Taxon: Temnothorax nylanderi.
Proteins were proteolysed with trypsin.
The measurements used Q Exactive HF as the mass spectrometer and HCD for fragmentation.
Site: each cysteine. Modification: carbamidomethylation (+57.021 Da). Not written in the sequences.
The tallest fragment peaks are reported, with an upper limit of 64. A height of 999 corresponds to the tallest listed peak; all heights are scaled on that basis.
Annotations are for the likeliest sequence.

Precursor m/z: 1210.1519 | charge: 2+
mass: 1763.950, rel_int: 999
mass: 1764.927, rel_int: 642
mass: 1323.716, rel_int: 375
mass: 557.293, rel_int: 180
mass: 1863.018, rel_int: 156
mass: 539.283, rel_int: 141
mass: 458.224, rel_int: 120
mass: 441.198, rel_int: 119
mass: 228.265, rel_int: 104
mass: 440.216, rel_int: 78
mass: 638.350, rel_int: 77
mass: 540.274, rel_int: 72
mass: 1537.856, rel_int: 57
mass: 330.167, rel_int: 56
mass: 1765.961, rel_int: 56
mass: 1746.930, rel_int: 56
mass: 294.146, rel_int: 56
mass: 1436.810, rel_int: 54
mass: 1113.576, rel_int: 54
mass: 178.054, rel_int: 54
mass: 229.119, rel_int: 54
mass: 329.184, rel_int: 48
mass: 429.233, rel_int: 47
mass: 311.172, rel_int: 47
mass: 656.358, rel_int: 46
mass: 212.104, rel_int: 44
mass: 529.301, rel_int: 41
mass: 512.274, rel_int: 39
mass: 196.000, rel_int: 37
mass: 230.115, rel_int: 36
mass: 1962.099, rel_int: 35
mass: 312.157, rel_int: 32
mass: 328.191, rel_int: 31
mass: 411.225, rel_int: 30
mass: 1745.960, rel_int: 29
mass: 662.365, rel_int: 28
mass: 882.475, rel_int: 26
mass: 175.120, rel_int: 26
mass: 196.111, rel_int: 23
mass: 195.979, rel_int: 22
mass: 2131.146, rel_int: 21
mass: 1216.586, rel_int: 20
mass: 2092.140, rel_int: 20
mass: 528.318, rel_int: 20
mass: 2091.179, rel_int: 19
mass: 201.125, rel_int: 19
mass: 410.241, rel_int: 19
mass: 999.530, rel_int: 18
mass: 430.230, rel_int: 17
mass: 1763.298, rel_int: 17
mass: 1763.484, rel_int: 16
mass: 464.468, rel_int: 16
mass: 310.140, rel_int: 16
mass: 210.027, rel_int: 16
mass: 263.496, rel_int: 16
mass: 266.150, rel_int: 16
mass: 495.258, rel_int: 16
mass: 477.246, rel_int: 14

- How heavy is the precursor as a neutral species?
  Subtract 1.00728 from the m/z and multiply the result by 2: 2418.289 Da.

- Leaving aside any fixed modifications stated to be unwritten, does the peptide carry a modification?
  No, none.

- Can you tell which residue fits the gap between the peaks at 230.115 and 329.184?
  The two peaks differ by 99.069; this matches valine (V), residue mass 99.068.

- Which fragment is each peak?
  175.120: y_1 +R
999.530: y_8
1113.576: y_9 +N
1323.716: y_11 +PI
662.365: y_11(2+)
1436.810: y_12 +L
1537.856: y_13 +T
1763.950: y_15 +PE
882.475: y_15(2+)
1863.018: y_16 +V
1962.099: y_17 +V
230.115: b_2 +QT
329.184: b_3 +V
458.224: b_4 +E
557.293: b_5 +V
656.358: b_6 +V
1745.960: y_15-H2O
1746.930: y_15-NH3
212.104: b_2-H2O
311.172: b_3-H2O
312.157: b_3-NH3
440.216: b_4-H2O
441.198: b_4-NH3
539.283: b_5-H2O
540.274: b_5-NH3
638.350: b_6-H2O
430.230: a_4
529.301: a_5
201.125: int(TV)
229.119: int(VE)
330.167: int(TVE)

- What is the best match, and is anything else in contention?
  QTVEVVPETLPINQQQNQVVR
Posterior probability: 99%
Next best: none